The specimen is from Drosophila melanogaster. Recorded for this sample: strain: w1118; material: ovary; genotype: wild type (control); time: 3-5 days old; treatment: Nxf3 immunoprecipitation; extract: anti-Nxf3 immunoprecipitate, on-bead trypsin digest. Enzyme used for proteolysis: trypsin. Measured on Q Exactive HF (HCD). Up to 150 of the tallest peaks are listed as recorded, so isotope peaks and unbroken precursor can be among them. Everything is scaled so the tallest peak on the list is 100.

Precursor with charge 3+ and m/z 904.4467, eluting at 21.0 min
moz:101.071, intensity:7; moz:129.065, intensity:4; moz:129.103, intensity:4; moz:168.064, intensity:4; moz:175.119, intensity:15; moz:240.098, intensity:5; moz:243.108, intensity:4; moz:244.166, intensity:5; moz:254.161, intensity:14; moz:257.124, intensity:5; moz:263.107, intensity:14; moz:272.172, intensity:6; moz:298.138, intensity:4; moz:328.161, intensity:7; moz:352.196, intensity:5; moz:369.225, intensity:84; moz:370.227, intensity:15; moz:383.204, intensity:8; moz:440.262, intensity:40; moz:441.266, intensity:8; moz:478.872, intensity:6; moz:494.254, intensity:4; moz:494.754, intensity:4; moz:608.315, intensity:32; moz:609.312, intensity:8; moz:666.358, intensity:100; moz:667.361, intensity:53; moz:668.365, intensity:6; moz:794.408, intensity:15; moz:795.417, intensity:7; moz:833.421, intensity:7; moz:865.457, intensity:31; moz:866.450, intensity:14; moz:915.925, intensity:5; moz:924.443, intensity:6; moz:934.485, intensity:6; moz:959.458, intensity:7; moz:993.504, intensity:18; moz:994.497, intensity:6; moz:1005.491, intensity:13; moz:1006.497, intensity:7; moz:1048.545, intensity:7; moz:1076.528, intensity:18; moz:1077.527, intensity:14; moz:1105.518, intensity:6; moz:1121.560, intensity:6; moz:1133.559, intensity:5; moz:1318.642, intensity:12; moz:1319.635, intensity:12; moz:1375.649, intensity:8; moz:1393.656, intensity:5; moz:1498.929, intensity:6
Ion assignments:
101.071 → Q immonium
129.065 → AG internal
175.119 → y1
243.108 → GGQ internal
254.161 → b2
257.124 → QQ internal
272.172 → y2
298.138 → PEA internal
328.161 → QQA internal
352.196 → y3-NH3
369.225 → y3
370.227 → y3+i
383.204 → b3
440.262 → y4
441.266 → y4+i
494.254 → b9-H2O²⁺
494.754 → b9-NH3²⁺
608.315 → b5
666.358 → y6
667.361 → y6+i
668.365 → y6+2i
794.408 → y7
795.417 → y7+i
833.421 → b7
865.457 → y8
934.485 → b8
959.458 → b19²⁺
993.504 → y9
1005.491 → b9
1006.497 → b9+i
1048.545 → a10
1076.528 → b10
1077.527 → b10+i
1121.560 → y10
1133.559 → b11
1318.642 → b13
1319.635 → b13+i
1375.649 → b14
1393.656 → y13
Best hit: RPEPQPQTAAGGQGSQQQAQPEAPPR
Confidence: 0.99
Competing matches: none found
Monoisotopic mass: 2710.3172 Da
Mass error: +0.4 ppm
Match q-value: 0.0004
Taxon: Drosophila melanogaster
Observed mass: 2710.318 Da